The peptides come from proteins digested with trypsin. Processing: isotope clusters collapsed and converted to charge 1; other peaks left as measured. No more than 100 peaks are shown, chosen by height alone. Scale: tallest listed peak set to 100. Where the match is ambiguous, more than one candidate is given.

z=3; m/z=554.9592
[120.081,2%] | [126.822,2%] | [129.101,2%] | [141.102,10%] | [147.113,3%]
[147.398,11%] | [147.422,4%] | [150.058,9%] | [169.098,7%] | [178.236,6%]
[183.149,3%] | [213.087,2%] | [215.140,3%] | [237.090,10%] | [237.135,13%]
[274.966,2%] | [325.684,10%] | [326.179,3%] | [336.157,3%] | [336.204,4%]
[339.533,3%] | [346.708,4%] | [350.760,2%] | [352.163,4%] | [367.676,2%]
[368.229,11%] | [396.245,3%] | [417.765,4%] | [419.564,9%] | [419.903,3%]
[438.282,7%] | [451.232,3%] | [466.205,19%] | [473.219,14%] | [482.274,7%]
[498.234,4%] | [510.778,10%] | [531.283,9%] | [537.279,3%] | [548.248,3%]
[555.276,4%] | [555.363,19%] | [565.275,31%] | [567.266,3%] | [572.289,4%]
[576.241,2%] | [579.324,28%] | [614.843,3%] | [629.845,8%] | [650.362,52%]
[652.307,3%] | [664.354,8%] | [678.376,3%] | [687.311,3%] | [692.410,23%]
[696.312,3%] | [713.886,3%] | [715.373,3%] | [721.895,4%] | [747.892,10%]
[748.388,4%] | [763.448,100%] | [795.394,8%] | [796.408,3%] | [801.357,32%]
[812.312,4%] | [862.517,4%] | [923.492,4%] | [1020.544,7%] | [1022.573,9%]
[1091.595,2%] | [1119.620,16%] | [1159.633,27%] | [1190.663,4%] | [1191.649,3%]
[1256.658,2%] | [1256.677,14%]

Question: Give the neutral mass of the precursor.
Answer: Subtract 1.00728 from the m/z and multiply the result by 3: 1661.856 Da.

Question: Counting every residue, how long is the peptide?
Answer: Its length is 15 residues.

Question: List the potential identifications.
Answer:
1) APIRPDLVNDVHVSM | 99%

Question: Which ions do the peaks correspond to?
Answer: 141.102 -> a(2), 150.058 -> y(1), 169.098 -> b(2), 213.087 -> internal PD, 237.090 -> y(2), 237.135 -> internal VH, 325.684 -> b(6)++, 336.157 -> y(3), 336.204 -> internal VHV, 352.163 -> internal DVH, 438.282 -> b(4), 451.232 -> internal DVHV, 466.205 -> internal NDVH, 473.219 -> y(4), 482.274 -> internal IRPD, 531.283 -> y(14)+++, 572.289 -> y(5), 579.324 -> internal PIRPD, 650.362 -> b(6), 664.354 -> b(12)++, 687.311 -> y(6), 692.410 -> internal PIRPDL, 713.886 -> b(13)++, 747.892 -> y(13)++, 748.388 -> y(13)++ iso1, 763.448 -> b(7), 796.408 -> y(14)++, 801.357 -> y(7), 862.517 -> b(8), 1091.595 -> b(10), 1190.663 -> b(11)